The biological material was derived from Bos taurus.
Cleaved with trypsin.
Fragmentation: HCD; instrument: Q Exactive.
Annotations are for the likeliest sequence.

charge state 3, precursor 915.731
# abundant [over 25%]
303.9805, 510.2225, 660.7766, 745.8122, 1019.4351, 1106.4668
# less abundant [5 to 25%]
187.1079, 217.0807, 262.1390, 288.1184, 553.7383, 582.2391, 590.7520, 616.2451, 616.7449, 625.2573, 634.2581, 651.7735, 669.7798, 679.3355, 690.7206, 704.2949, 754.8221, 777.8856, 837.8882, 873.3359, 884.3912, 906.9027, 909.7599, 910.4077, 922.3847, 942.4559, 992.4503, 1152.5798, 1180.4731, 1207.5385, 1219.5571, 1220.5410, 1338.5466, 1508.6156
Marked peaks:
| m/z | ion |
|---|---|
| 1106.4668 | y10 |
| 1019.4351 | y9 |
| 510.2225 | y9²⁺ |
| 660.7766 | b13-H2O²⁺ |
| 922.3847 | y8 |
| 1219.5571 | y11 |
| 625.2573 | b12-H2O²⁺ |
| 1338.5466 | b13 |
| 634.2581 | b12²⁺ |
| 704.2949 | b14-H2O²⁺ |
| 1180.4731 | b11 |
| 669.7798 | b13²⁺ |
| 590.7520 | b11²⁺ |
| 1508.6156 | b15-H2O |
| 1220.5410 | y23-H2O²⁺ |
| 288.1184 | b3 |
| 217.0807 | b2 |
| 754.8221 | b15-H2O²⁺ |
| 553.7383 | y10²⁺ |
| 582.2391 | b11-NH3²⁺ |
| 262.1390 | y2 |
Call: TDATDGRDYNASASTISPPSSMEEDK, 0.90
Mods: none; Bond coverage: 10 of 25; From protein: Microtubule associated protein 1B (MAP1B, A0A3Q1MTY6)